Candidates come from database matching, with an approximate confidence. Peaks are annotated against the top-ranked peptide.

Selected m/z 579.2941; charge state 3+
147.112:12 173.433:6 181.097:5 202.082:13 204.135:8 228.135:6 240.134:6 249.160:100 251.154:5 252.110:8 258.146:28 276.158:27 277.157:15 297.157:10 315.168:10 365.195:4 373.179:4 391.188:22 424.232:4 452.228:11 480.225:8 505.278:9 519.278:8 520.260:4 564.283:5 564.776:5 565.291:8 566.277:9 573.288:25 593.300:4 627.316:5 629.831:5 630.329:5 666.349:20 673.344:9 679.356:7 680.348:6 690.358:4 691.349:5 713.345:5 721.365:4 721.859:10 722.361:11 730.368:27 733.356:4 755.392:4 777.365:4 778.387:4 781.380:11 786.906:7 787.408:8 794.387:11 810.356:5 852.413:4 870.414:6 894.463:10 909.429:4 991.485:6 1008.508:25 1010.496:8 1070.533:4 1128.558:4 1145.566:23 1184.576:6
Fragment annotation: 147.112 y1 +K, 276.158 y2 +E, 391.188 y3 +D, 519.278 y4 +K, 666.349 y5 +F, 781.380 y6 +D, 894.463 y7 +L, 1008.508 y8 +N, 1145.566 y9 +H, 573.288 y9^2, 629.831 y10^2 +I, 730.368 y12^2 +NS, 786.906 y13^2 +I, 277.157 b2 +YI, 1070.533 b9, 673.344 b11^2 +FK, 258.146 y2-H2O, 373.179 y3-H2O, 991.485 y8-NH3, 564.283 y9-H2O^2, 564.776 y9-NH3^2, 721.365 y12-H2O^2, 778.387 y13-NH3^2, 721.859 b12-H2O^2, 722.361 b12-NH3^2, 249.160 a2, 202.082 int. NS, 228.135 int. IN, 251.154 int. IH, 252.110 int. HN, 297.157 int. INS-H2O, 315.168 int. INS, 365.195 int. IHN, 452.228 int. NSIH, 480.225 int. HNLD, 630.329 y10^2 M+1, 787.408 y13^2 M+1
Peptide call: YINSIHNLDFKDEK [near certain, 99%]
Explained intensity: 77%
Backbone bonds with an ion: 12 of 13
Precursor neutral mass: 1734.860 Da
Residues the ladder does not order: N3-S4

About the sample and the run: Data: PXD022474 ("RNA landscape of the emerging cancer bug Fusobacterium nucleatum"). Species of origin: Fusobacterium nucleatum subsp. nucleatum ATCC 23726. Conditions of this sample: strain: ATCC 23726. The digesting enzyme was trypsin. Mass spectrometer: Orbitrap Fusion. Fragmentation method: HCD.